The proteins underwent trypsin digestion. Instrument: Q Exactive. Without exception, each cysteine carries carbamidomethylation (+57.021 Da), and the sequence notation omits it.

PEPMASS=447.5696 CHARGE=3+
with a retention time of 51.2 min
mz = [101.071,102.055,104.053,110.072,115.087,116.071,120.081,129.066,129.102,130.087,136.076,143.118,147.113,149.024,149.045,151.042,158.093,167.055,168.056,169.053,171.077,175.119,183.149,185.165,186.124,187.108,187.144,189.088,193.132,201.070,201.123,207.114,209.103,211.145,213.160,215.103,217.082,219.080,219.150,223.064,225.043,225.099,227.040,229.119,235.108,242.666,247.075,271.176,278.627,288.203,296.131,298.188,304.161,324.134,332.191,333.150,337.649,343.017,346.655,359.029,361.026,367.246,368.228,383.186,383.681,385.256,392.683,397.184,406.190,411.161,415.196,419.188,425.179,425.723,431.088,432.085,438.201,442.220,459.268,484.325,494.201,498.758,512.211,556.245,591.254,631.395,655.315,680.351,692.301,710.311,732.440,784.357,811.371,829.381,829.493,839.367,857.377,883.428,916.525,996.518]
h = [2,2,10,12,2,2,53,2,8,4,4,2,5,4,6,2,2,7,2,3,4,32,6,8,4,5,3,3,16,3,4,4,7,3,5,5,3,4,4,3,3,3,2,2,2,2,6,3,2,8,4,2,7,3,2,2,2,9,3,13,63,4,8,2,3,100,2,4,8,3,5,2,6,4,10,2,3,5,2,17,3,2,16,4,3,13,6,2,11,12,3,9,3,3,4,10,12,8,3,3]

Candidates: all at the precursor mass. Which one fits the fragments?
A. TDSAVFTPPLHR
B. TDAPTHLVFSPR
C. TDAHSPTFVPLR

C; TDAHSPTFVPLR. Matched ions (b and y): 2 for A, 2 for B and 15 for C.

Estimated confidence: 0.99
Labelled peaks:
110.072 Imm-H
120.081 Imm-F
158.093 y1-NH3
175.119 y1
183.149 internal PL-CO
189.088 a2
193.132 y3 2+
209.103 internal AH
211.145 internal PL
217.082 b2
225.099 internal HS
242.666 y4 2+
271.176 y2-NH3
288.203 y2
296.131 b6-H2O 2+
346.655 b7-H2O 2+
367.246 y3-H2O
368.228 y3-NH3
385.256 y3
397.184 a4
411.161 internal DAHS
425.179 b4
484.325 y4
494.201 b5-H2O
512.211 b5
591.254 b6-H2O
631.395 y5
692.301 b7-H2O
710.311 b7
732.440 y6
829.381 a8
829.493 y7
839.367 b8-H2O
857.377 b8
916.525 y8